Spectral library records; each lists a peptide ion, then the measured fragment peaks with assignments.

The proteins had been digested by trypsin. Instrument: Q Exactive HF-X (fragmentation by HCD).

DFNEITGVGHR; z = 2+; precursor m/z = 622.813
101.0728	17	?
110.0731	13	immonium H
120.0825	18	immonium F
129.1040	59	?
130.0877	13	?
136.0774	19	?
138.0565	12	?
143.1199	41	?
147.1148	33	?
173.0945	16	?
173.1309	41	?
175.1217	34	y1
190.1210	44	?
201.1258	41	?
202.0848	11	?
211.1463	10	?
226.0848	10	?
230.0799	15	?
235.1107	56	a2
244.0961	46	?
248.1640	11	?
259.1130	11	?
263.1061	18	b2
272.1643	13	int(ITG)
289.1902	12	?
298.1438	15	?
303.2062	11	?
329.1861	11	?
333.1815	12	?
334.1434	26	?
339.1699	11	?
346.2137	17	?
369.2034	28	y3
374.2465	12	?
377.1491	19	b3
387.2078	61	?
402.2397	43	?
405.2195	16	?
410.2083	20	?
415.2030	23	?
445.2826	30	?
456.7495	10	?
506.1930	28	b4
508.2823	12	?
509.2870	32	?
525.2974	37	y5
560.3121	40	?
579.3216	31	?
604.3665	26	?
613.3398	14	?
613.8329	16	?
614.3060	11	?
626.3453	100	y6
657.2751	14	?
673.3968	53	?
678.4159	11	?
739.4302	50	y7
802.4415	51	?
868.4751	25	y8
913.4777	18	?
930.5087	16	?
982.5187	20	y9
1045.5295	38	?
1132.5621	38	?
Chance of being right: 0.99

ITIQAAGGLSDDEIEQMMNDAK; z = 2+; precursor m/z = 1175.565
129.1042	12	y1-H2O
133.0877	100	?
147.1154	13	y1
155.0728	12	?
177.1140	32	?
187.1465	22	a2
197.1310	19	b2-H2O
200.1057	19	int(AAG)
215.1418	40	b2
218.1528	23	y2
242.1526	50	?
244.1690	42	?
271.1448	17	int(QAA)
287.1531	12	?
300.9540	17	?
310.2168	40	b3-H2O
313.1925	25	int(IQA)
331.1783	14	?
333.1800	16	y3
339.2087	14	?
343.2014	28	int(TIQ)
345.2553	16	?
375.2077	13	?
396.2291	38	?
414.2389	46	int(TIQA)
447.2245	33	y4
456.2884	26	b4
467.2669	40	?
485.2767	25	?
509.3176	23	b5-H2O
527.3259	31	b5
578.2651	44	y5
580.3522	18	b6-H2O
586.3113	78	?
586.8128	80	?
598.3666	13	b6
608.3254	63	?
608.8262	80	?
694.3992	15	b8-H2O
709.3076	45	y6
712.4103	20	b8
788.3969	22	?
837.3658	28	y7
961.4848	54	?
966.4147	53	y8
1029.5386	13	?
1079.5038	26	y9
1157.6337	14	?
1173.5906	28	?
1208.5583	13	y10
1218.6445	24	?
1219.6707	46	?
1260.7369	65	?
1323.5763	22	y11
1438.6050	24	y12
1525.6333	71	y13
1638.7130	20	y14
1695.7382	24	y15
1752.7689	56	y16
1753.7490	32	?
1823.8143	34	y17
1824.7856	20	?
1894.8621	16	y18
1895.8225	12	?
Chance of being right: 0.99

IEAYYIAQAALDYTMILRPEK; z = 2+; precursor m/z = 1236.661
102.4683	8	?
136.0782	12	immonium Y
141.9281	8	?
146.4236	8	?
174.4649	8	?
185.1678	14	?
186.5268	10	?
213.1632	18	?
243.1371	34	b2
244.1686	12	?
268.1705	10	?
271.1434	10	int(AQA)
297.1559	10	?
300.9269	100	?
314.1750	53	b3
327.1359	16	?
364.1532	19	int(EAY)
373.2119	30	y3
396.2270	11	?
398.1755	24	int(AYY)
418.2985	23	?
449.2464	19	a4
477.2409	30	b4
511.2606	13	int(AYYI)
527.2213	29	int(EAYY)
529.3118	16	y4
590.3209	12	?
612.3098	23	a5
640.3099	52	b5
642.4089	20	y5
698.4052	17	?
699.7103	10	?
711.3492	33	?
753.3928	13	b6
756.4925	13	?
824.4310	16	b7
858.4626	14	?
886.5059	10	y7
887.5229	12	?
917.5043	13	?
999.0353	21	?
1023.5240	16	b9
1080.5669	16	?
1094.5879	11	?
1095.5718	11	?
1116.0966	16	?
1129.6210	12	?
1150.6456	23	y9
1151.6289	27	?
1265.6835	18	y10
1266.6729	31	?
1378.7493	21	y11
1379.7520	38	?
1449.7733	23	y12
1450.7850	37	y12 iso1
1520.8290	26	y13
1521.8247	37	y13 iso1
1649.8745	26	?
1719.9269	20	y15
1720.9039	35	?
1794.0187	12	?
1834.0072	18	?
2351.9836	10	?
Chance of being right: 0.99